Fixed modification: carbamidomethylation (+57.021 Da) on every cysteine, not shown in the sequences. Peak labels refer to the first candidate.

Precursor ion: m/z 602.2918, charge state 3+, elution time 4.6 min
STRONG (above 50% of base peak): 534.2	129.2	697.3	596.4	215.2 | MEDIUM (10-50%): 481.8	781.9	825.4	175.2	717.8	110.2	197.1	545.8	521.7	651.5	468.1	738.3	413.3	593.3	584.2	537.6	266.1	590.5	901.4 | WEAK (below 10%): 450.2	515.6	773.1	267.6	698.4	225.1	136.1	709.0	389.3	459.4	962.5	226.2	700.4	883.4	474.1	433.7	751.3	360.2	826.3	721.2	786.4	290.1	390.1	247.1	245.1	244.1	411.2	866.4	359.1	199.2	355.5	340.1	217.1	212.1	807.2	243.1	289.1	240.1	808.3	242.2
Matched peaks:
175.2	y1 +R
290.1	y2 +D
534.2	y4 +PF
267.6	y4++
697.3	y5 +Y
825.4	y6 +K
962.5	y7 +H
481.8	y7++
717.8	y11++
781.9	y12++ +K
521.7	y12+++
243.1	b2 +EI
651.5	y10-H2O++
773.1	y12-H2O++
225.1	b2-H2O
468.1	b4-H2O
545.8	b9-H2O++
215.2	a2
413.3	b7-H2O++ or y6++
110.2	imm. H
136.1	imm. Y
698.4	y5 isotope
826.3	y6 isotope
Top candidate: EIKDQNDHKYPFDR
Conf.: 99%
PTMs: none
Molecular formula: C79H117N23O26
Matched intensity: 60%
Backbone bonds with an ion: 8 of 13
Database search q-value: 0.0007
Order not shown by the fragments: E1-I2, D4-D7, P11-F12

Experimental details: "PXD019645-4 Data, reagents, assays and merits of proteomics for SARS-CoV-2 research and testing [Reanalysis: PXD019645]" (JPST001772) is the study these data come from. Peptides were produced with trypsin as the protease. MS instrument: Orbitrap Fusion Lumos. The fragment scans are low resolution (about ±0.5 m/z).